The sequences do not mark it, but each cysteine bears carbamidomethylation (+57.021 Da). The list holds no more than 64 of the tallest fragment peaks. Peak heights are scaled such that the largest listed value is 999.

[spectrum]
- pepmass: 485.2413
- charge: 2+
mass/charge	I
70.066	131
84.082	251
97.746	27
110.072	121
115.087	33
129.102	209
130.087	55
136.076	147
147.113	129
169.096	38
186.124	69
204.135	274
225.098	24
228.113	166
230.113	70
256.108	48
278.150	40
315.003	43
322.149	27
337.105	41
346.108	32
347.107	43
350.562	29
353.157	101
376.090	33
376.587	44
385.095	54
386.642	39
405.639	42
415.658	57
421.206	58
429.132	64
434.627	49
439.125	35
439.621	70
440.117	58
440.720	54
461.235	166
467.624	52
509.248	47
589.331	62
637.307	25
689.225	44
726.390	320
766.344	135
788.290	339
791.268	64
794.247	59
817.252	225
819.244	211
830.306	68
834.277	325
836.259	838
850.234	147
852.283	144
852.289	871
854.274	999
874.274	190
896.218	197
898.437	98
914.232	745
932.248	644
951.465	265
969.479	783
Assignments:
y1 +K: 147.11
y2 +G: 204.14
y5 +GAE: 461.24
y6 +K: 589.33
y7 +H: 726.39
y9 +GD: 898.44
b5: 509.25
b7 +GA: 637.31
b8 +E: 766.34
y1-H2O: 129.10
y1-NH3: 130.09
y2-H2O: 186.12
y9-H2O^2: 440.72
prec: 969.48
imm(K-NH3): 84.08
imm(H): 110.07
Likeliest peptide: AGDHKGAEGK
Reliability: 90%
Theoretical neutral mass: 968.4676 Da
Precursor error: +0.5 ppm
Share of listed intensity explained: 26%
Protein: Large ribosomal subunit protein uL24 (rplX, A5FMY9)
Location: 16-25
Organism: Flavobacterium johnsoniae
Neutral mass: 968.468 Da

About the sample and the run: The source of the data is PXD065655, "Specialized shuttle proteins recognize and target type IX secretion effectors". Sample: Flavobacterium johnsoniae. Protein cleavage by trypsin. Acquired on Q Exactive Plus. These are deconvoluted peaks, so an ion of higher charge, the precursor included, can appear at its 1+ m/z.